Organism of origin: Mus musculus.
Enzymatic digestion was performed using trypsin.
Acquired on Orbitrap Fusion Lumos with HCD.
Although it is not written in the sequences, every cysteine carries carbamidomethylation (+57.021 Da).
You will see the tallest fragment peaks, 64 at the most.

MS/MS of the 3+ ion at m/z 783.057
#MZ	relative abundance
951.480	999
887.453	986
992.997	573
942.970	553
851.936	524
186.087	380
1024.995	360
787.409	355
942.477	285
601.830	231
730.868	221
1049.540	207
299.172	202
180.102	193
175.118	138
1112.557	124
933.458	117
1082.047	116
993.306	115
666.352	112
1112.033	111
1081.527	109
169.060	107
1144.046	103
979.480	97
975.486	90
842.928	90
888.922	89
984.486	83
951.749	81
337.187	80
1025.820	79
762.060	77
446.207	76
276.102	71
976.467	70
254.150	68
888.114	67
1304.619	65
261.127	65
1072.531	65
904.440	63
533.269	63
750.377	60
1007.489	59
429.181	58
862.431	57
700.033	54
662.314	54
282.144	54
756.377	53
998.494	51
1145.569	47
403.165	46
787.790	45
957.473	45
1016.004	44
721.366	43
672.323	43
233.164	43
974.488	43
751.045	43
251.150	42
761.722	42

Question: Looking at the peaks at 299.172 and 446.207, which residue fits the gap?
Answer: gap=147.035; residue=methionine (M) with oxidation; residue mass=147.035

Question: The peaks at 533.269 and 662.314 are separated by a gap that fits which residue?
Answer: A residue mass of 129.043, that of glutamate (E), matches the observed gap of 129.045.

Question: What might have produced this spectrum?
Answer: ANLM[Oxidation]QAEIEELRASLEQTER, probability 0.99

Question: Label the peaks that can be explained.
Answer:
- b2-17, 169.06
- y1, 175.12
- b2, 186.09
- internal LM[Oxidation], 261.13
- internal M[Oxidation]Q, 276.10
- b3-17, 282.14
- b3, 299.17
- b4-17, 429.18
- b4, 446.21
- y4, 533.27
- y10^2, 601.83
- y5, 662.31
- y11^2, 666.35
- y18^3, 721.37
- y12^2, 730.87
- precursor-64^3, 761.72
- precursor-64^3 M+1, 762.06
- y13^2, 787.41
- y14-18^2, 842.93
- y14^2, 851.94
- y7, 862.43
- y15^2, 887.45
- y8, 933.46
- y16-18^2, 942.48
- y16-17^2, 942.97
- y16^2, 951.48
- y17-64^2, 993.00
- y17-18^2, 1016.00
- y17^2, 1025.00
- y18-64^2, 1049.54
- y9-17, 1072.53
- y18^2, 1081.53